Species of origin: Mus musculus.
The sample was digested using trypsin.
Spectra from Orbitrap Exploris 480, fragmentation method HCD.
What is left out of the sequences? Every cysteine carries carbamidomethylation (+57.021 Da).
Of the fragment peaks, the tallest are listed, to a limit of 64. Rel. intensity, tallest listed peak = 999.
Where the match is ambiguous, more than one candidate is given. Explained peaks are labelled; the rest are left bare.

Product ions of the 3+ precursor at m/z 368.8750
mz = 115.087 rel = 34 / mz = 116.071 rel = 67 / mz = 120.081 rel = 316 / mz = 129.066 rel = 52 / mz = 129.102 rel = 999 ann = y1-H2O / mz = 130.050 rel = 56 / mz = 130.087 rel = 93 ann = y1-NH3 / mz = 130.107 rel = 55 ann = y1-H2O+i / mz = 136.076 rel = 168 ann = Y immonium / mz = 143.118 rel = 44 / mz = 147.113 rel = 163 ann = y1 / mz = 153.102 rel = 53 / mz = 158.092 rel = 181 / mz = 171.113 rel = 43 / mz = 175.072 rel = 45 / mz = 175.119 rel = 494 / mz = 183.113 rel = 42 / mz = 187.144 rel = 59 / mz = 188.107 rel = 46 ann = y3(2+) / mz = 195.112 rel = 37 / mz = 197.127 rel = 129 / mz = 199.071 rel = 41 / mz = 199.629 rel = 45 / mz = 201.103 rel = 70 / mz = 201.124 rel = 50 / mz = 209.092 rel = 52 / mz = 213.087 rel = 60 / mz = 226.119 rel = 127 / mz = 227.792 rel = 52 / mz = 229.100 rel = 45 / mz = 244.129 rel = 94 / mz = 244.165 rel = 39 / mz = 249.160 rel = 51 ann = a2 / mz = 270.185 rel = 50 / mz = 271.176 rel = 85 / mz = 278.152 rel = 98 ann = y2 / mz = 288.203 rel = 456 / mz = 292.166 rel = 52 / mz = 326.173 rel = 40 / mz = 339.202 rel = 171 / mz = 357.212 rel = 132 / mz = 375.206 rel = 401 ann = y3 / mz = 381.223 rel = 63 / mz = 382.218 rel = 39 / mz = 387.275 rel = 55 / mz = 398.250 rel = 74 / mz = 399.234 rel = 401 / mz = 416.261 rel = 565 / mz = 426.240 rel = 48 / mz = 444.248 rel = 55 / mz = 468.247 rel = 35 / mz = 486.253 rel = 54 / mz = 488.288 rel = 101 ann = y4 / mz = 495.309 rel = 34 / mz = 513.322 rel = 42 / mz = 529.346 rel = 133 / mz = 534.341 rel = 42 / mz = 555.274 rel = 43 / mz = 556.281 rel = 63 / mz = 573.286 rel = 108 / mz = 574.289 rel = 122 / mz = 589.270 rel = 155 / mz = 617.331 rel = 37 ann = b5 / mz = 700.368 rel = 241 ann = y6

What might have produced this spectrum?
LYKPDIPMK (99%)

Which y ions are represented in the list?
y1, y2, y3, y4 and y6.

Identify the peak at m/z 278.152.
The signal at m/z 278.152 corresponds to y2, namely the last 2 residues (MK), charge 1+.

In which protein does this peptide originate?
Protein diaphanous homolog 2 (Diaph2, O70566), residues 628 to 636.

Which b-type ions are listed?
b5.